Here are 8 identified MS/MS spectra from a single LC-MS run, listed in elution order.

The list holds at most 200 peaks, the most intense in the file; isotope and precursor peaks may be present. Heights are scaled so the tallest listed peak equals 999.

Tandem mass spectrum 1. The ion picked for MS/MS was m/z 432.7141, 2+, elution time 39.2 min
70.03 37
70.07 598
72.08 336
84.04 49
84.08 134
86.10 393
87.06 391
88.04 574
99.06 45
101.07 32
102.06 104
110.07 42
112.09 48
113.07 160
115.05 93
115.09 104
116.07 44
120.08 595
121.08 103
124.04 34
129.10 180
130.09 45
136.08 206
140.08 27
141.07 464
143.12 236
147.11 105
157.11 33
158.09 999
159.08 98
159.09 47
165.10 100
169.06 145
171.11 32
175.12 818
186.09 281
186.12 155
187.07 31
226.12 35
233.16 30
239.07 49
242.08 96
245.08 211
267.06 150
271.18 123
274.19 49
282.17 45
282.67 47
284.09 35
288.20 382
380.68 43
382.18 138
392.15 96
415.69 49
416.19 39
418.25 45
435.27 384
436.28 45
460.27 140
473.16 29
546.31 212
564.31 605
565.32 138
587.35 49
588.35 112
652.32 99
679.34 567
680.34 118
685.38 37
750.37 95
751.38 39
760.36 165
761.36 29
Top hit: NADEFLR 99%
Bonds covered: 6 of 6
Annotated peaks:
* 175.12 = y1
* 288.20 = y2
* 435.27 = y3
* 564.31 = y4
* 679.34 = y5
* 750.37 = y6
* 186.09 = b2
* 157.11 = y1-H2O
* 271.18 = y2-NH3
* 418.25 = y3-NH3
* 546.31 = y4-H2O
* 169.06 = b2-NH3
* 284.09 = b3-NH3
* 87.06 = a1
* 158.09 = a2
* 159.08 = AD-CO internal
* 187.07 = AD internal
* 245.08 = DE internal
* 392.15 = DEF internal
* 84.04 = immonium E-H2O
* 86.10 = immonium L/I
* 88.04 = immonium D
* 102.06 = immonium E
* 112.09 = immonium R-NH3
* 120.08 = immonium F
* 121.08 = immonium F iso1
* 436.28 = y3 iso1
* 565.32 = y4 iso1
* 680.34 = y5 iso1
* 751.38 = y6 iso1

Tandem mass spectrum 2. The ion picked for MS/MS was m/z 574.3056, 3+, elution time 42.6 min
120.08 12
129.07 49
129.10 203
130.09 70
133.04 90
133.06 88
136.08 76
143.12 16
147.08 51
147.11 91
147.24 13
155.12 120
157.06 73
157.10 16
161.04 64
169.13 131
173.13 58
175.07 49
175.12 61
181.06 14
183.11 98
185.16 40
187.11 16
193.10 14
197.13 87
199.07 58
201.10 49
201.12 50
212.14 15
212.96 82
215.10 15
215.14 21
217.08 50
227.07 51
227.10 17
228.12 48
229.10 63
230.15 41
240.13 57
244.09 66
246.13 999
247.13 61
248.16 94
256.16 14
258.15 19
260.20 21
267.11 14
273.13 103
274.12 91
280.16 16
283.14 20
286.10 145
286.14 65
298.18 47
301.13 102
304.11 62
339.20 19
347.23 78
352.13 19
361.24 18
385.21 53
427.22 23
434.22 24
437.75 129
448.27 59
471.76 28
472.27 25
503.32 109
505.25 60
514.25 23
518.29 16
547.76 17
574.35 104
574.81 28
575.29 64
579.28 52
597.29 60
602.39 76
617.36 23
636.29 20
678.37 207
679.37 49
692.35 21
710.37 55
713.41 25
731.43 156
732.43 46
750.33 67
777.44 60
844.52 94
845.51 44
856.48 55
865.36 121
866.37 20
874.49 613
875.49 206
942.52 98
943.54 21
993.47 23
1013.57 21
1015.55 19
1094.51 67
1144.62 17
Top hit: VGTVGYMAPEVVKNEK 90%
Bonds covered: 8 of 15
Annotated peaks:
* 147.11 = y1
* 518.29 = y4
* 617.36 = y5
* 942.52 = y8
* 471.76 = y8++
* 1013.57 = y9
* 1144.62 = y10
* 157.10 = b2
* 258.15 = b3
* 130.09 = y1-NH3
* 240.13 = b3-H2O
* 339.20 = b4-H2O
* 129.10 = a2
* 230.15 = a3
* 136.08 = immonium Y
* 472.27 = y8++ iso1
Likely co-fragmented peptide: C(cam)LPVTESTLK (2+, m/z 574.31): y2 260.20, b2 274.12, y3 361.24, y4 448.27, y6 678.37, y7 777.44, y8 874.49

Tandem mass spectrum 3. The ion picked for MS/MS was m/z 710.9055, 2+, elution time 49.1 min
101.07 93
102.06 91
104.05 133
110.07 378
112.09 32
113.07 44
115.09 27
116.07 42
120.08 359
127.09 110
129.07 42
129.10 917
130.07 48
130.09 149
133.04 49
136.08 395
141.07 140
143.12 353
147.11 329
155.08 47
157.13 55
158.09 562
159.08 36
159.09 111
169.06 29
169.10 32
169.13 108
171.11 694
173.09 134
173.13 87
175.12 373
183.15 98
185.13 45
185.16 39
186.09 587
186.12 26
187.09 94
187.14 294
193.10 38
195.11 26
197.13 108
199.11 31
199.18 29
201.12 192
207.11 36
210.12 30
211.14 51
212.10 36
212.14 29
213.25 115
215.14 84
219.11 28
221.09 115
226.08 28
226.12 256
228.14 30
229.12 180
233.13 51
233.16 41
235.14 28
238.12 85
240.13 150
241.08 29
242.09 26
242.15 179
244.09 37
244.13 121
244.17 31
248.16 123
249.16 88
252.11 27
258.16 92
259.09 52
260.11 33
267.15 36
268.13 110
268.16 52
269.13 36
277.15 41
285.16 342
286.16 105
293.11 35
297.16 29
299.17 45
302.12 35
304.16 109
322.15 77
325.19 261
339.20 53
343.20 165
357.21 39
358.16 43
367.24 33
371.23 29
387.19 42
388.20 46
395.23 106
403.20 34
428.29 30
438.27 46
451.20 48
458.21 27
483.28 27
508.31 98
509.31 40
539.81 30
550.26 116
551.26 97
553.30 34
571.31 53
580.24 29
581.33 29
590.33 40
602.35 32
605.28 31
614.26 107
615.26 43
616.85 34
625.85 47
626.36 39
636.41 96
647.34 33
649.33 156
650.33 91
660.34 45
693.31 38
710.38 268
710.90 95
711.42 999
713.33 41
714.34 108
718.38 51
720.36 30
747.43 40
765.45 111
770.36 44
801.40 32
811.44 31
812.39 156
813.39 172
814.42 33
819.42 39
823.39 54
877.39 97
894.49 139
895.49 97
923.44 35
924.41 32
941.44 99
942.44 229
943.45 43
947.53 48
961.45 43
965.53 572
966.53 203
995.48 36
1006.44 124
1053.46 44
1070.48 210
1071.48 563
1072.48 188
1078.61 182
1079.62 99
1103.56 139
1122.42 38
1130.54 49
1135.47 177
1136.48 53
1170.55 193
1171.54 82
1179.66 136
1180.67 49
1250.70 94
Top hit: VAATIAEEKLFTK 99%
Bonds covered: 11 of 12
Annotated peaks:
* 147.11 = y1
* 248.16 = y2
* 395.23 = y3
* 508.31 = y4
* 636.41 = y5
* 765.45 = y6
* 894.49 = y7
* 965.53 = y8
* 483.28 = y8++
* 1078.61 = y9
* 539.81 = y9++
* 1179.66 = y10
* 590.33 = y10++
* 1250.70 = y11
* 625.85 = y11++
* 171.11 = b2
* 242.15 = b3
* 343.20 = b4
* 129.10 = y1-H2O
* 130.09 = y1-NH3
* 747.43 = y6-H2O
* 947.53 = y8-H2O
* 581.33 = y10-H2O++
* 616.85 = y11-H2O++
* 325.19 = b4-H2O
* 438.27 = b5-H2O
* 509.31 = b6-H2O
* 143.12 = a2
* 710.90 = p++
* 226.12 = AAT-H2O internal
* 244.13 = AAT internal
* 357.21 = AATI internal
* 102.06 = immonium E
* 120.08 = immonium F
* 626.36 = y11++ iso1
* 895.49 = y7 iso1
* 966.53 = y8 iso1
* 1079.62 = y9 iso1
* 1180.67 = y10 iso1
Likely co-fragmented peptide: NAVEEYVYEM(ox)R (2+, m/z 709.81): y1 175.12, b2 186.09, b3 285.16, y2 322.15, y3 451.20, y4 614.26, y5 713.33

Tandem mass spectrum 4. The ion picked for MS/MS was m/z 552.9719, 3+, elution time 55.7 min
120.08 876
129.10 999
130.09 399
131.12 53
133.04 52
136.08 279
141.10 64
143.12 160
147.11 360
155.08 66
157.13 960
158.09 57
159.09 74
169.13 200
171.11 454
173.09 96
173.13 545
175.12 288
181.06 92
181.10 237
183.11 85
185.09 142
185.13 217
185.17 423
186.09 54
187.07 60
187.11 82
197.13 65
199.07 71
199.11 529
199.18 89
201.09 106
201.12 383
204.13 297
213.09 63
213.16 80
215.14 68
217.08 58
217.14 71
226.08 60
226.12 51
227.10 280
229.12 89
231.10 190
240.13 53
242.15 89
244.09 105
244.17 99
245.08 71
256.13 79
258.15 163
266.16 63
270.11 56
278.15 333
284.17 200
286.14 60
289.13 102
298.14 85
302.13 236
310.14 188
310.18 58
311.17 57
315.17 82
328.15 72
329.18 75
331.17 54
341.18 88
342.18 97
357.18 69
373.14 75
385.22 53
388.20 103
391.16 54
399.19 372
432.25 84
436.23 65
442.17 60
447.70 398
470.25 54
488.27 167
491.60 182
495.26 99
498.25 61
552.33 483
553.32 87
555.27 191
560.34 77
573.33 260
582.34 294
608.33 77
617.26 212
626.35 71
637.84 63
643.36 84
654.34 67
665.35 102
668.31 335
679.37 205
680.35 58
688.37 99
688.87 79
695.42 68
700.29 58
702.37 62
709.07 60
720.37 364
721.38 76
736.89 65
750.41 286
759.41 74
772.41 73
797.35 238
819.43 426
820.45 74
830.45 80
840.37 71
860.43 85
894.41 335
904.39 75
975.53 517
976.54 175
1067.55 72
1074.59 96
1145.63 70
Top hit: ALPTEAVGVVC(cam)KVEGK 99%
Bonds covered: 12 of 15
Annotated peaks:
* 147.11 = y1
* 204.13 = y2
* 432.25 = y4
* 560.34 = y5
* 720.37 = y6
* 819.43 = y7
* 975.53 = y9
* 488.27 = y9++
* 1074.59 = y10
* 1145.63 = y11
* 573.33 = y11++
* 637.84 = y12++
* 688.37 = y13++
* 736.89 = y14++
* 491.60 = y14+++
* 185.13 = b2
* 129.10 = y1-H2O
* 130.09 = y1-NH3
* 187.11 = y2-NH3
* 315.17 = y3-H2O
* 702.37 = y6-H2O
* 679.37 = y13-H2O++
* 820.45 = b9-H2O
* 157.13 = a2
* 286.14 = VEG internal
* 302.13 = TEA internal
* 310.14 = PTE-H2O internal
* 328.15 = PTE internal
* 357.18 = EAVG internal
* 388.20 = VC(cam)K internal
* 399.19 = PTEA internal
* 498.25 = PTEAV internal
* 555.27 = PTEAVG internal
* 133.04 = immonium C(cam)
* 688.87 = y13++ iso1
* 721.38 = y6 iso1
* 976.54 = y9 iso1

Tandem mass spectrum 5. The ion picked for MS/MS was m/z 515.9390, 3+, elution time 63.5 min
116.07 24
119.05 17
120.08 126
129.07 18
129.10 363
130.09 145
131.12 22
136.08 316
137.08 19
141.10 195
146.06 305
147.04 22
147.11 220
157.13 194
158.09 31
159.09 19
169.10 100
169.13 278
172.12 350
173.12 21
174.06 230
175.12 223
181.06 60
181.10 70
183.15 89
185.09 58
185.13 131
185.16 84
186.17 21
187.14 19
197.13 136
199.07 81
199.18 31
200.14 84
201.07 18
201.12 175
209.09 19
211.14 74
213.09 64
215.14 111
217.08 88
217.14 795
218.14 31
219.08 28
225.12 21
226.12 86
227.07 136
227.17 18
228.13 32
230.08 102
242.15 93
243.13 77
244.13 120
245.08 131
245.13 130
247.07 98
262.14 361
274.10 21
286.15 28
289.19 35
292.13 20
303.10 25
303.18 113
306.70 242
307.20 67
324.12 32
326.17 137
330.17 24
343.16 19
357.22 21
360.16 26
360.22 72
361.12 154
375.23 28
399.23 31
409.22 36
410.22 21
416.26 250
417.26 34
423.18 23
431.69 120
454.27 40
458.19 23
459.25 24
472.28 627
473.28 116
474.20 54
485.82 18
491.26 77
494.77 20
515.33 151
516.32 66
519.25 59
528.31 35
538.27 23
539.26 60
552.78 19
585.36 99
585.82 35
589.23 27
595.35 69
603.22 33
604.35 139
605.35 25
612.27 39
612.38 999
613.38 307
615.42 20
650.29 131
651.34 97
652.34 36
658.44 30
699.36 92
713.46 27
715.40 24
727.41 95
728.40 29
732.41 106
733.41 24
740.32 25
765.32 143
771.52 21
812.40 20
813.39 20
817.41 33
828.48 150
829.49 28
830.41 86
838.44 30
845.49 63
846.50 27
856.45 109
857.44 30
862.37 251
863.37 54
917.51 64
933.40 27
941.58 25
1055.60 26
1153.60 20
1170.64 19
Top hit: MLMDNIDKIPIDK 99%
Bonds covered: 11 of 12
Annotated peaks:
* 147.11 = y1
* 262.14 = y2
* 375.23 = y3
* 472.28 = y4
* 585.36 = y5
* 713.46 = y6
* 828.48 = y7
* 941.58 = y8
* 1055.60 = y9
* 528.31 = y9++
* 1170.64 = y10
* 585.82 = y10++
* 651.34 = y11++
* 245.13 = b2
* 129.10 = y1-H2O
* 130.09 = y1-NH3
* 244.13 = y2-H2O
* 357.22 = y3-H2O
* 454.27 = y4-H2O
* 699.36 = y12-NH3++
* 1153.60 = b10-H2O
* 217.14 = a2
* 326.17 = PID internal
* 343.16 = DNI internal
* 360.16 = LMD internal
* 361.12 = MDN internal
* 458.19 = DNID internal
* 474.20 = LMDN internal
* 218.14 = a2 iso1
* 473.28 = y4 iso1
* 829.49 = y7 iso1

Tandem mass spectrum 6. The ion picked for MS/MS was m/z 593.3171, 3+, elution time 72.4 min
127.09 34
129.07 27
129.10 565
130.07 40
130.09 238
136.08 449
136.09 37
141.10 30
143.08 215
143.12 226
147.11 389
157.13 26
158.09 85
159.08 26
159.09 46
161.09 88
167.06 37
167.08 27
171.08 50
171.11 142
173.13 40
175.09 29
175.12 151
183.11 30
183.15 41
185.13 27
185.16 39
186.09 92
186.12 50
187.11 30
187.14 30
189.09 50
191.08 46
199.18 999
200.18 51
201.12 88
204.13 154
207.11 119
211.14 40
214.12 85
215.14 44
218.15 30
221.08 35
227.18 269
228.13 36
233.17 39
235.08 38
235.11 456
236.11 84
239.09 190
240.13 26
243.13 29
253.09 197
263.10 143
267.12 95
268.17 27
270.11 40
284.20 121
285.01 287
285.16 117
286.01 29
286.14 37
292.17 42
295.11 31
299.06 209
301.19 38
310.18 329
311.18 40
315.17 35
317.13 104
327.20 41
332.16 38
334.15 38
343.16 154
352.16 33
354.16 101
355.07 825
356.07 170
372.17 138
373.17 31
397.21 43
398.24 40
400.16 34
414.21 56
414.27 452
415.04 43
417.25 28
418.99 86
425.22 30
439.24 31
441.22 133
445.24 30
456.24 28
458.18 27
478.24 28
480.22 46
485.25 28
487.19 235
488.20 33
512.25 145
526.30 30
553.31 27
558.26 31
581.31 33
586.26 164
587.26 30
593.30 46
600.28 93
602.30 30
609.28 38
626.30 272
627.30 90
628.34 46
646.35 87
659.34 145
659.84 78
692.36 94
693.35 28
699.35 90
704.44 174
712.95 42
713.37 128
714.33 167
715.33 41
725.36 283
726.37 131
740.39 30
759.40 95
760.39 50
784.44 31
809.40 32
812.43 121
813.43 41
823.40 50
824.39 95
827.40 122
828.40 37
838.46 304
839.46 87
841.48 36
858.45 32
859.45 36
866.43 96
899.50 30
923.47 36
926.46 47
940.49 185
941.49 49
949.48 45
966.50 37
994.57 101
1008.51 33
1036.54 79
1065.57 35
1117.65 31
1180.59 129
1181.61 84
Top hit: LLSFHDVQIVNAMYK 99%
Bonds covered: 12 of 14
Annotated peaks:
* 147.11 = y1
* 310.18 = y2
* 441.22 = y3
* 512.25 = y4
* 626.30 = y5
* 725.36 = y6
* 838.46 = y7
* 966.50 = y8
* 1065.57 = y9
* 1180.59 = y10
* 659.34 = y11++
* 227.18 = b2
* 713.37 = b6
* 812.43 = b7
* 940.49 = b8
* 129.10 = y1-H2O
* 130.09 = y1-NH3
* 292.17 = y2-H2O
* 609.28 = y5-NH3
* 949.48 = y8-NH3
* 923.47 = b8-NH3
* 1036.54 = b9-NH3
* 199.18 = a2
* 784.44 = a7
* 285.16 = VNA internal
* 317.13 = NAM internal
* 327.20 = IVN internal
* 343.16 = DVQ internal
* 352.16 = HDV internal
* 354.16 = SFH-H2O internal
* 372.17 = SFH internal
* 398.24 = IVNA internal
* 400.16 = FHD internal
* 456.24 = DVQI internal
* 480.22 = HDVQ internal
* 485.25 = LSFH internal
* 487.19 = SFHD internal
* 136.08 = immonium Y
* 200.18 = a2 iso1
* 311.18 = y2 iso1
* 373.17 = SFH internal iso1
* 488.20 = SFHD internal iso1
* 627.30 = y5 iso1
* 659.84 = y11++ iso1
* 726.37 = y6 iso1
* 813.43 = b7 iso1
* 839.46 = y7 iso1
* 941.49 = b8 iso1

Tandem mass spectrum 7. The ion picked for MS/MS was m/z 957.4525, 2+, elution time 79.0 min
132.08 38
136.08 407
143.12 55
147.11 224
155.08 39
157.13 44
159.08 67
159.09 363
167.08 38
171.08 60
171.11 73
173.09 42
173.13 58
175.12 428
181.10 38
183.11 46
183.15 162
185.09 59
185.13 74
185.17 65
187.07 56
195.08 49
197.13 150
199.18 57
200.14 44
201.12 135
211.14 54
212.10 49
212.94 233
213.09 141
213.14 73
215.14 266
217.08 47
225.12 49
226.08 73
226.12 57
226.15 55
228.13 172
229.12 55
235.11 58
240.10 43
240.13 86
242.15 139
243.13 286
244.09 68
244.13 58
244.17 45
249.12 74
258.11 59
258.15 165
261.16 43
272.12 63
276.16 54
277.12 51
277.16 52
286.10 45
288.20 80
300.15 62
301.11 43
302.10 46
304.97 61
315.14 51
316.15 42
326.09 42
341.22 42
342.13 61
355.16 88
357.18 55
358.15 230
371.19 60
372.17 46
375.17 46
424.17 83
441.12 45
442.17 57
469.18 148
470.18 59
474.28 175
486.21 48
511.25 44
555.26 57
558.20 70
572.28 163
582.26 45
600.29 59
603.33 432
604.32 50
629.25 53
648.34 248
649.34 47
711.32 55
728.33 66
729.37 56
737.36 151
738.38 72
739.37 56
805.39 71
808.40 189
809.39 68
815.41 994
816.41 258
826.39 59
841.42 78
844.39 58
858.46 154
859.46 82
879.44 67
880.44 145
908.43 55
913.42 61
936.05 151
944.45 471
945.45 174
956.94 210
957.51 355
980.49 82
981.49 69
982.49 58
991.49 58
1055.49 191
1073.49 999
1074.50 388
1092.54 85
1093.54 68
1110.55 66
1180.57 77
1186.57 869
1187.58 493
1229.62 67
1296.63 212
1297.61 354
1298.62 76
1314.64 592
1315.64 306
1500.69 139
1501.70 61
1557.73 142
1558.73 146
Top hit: IENGWQIEEPDEWLR 99%
Bonds covered: 11 of 14
Annotated peaks:
* 175.12 = y1
* 288.20 = y2
* 474.28 = y3
* 603.33 = y4
* 815.41 = y6
* 944.45 = y7
* 1073.49 = y8
* 1186.57 = y9
* 1314.64 = y10
* 1557.73 = y12
* 243.13 = b2
* 357.18 = b3
* 728.33 = b6
* 841.42 = b7
* 1055.49 = y8-H2O
* 1296.63 = y10-H2O
* 1297.61 = y10-NH3
* 225.12 = b2-H2O
* 215.14 = a2
* 185.09 = PD-CO internal
* 213.09 = PD internal
* 242.15 = QI internal
* 301.11 = ENG internal
* 342.13 = EPD internal
* 358.15 = NGW internal
* 372.17 = GWQ internal
* 486.21 = NGWQ internal
* 159.09 = immonium W
* 816.41 = y6 iso1
* 945.45 = y7 iso1
* 1074.50 = y8 iso1
* 1187.58 = y9 iso1
* 1298.62 = y10-NH3 iso1
* 1315.64 = y10 iso1
* 1558.73 = y12 iso1

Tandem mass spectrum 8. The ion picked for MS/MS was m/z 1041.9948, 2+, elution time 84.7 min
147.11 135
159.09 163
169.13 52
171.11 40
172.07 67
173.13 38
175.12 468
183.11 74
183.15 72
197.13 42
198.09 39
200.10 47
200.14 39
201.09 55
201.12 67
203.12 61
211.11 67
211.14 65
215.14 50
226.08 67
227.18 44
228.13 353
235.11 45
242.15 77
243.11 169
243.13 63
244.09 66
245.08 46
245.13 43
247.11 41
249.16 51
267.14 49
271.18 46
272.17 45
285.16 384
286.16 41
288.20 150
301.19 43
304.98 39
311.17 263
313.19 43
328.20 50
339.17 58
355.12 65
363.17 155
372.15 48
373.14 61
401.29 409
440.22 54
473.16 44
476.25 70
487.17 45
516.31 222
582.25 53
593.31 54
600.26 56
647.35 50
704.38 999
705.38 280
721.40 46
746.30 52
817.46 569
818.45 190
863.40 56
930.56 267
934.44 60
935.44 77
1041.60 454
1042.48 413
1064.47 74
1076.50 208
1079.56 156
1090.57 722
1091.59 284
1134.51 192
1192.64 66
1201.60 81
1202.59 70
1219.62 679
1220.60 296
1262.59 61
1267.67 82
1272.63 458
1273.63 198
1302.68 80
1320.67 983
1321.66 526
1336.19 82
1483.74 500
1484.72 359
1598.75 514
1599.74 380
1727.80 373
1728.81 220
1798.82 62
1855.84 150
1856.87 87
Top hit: LNGAEDYTEC(cam)LLGMDLLR 99%
Bonds covered: 15 of 17
Annotated peaks:
* 175.12 = y1
* 288.20 = y2
* 401.29 = y3
* 516.31 = y4
* 647.35 = y5
* 704.38 = y6
* 817.46 = y7
* 1090.57 = y9
* 1219.62 = y10
* 1320.67 = y11
* 1483.74 = y12
* 1598.75 = y13
* 1727.80 = y14
* 1798.82 = y15
* 1855.84 = y16
* 228.13 = b2
* 285.16 = b3
* 600.26 = b6
* 271.18 = y2-NH3
* 1201.60 = y10-H2O
* 211.11 = b2-NH3
* 267.14 = b3-H2O
* 339.17 = b4-NH3
* 582.25 = b6-H2O
* 746.30 = b7-NH3
* 200.14 = a2
* 171.11 = LG internal
* 172.07 = NG internal
* 201.09 = AE internal
* 227.18 = LL internal
* 243.11 = NGA internal
* 245.08 = ED internal
* 372.15 = NGAE internal
* 705.38 = y6 iso1
* 1202.59 = y10-H2O iso1
* 1321.66 = y11 iso1
* 1599.74 = y13 iso1
* 1728.81 = y14 iso1

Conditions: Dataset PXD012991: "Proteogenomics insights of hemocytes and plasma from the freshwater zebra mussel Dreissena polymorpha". Material from Dreissena polymorpha was analysed. The digest was prepared with trypsin. Spectra from Q Exactive.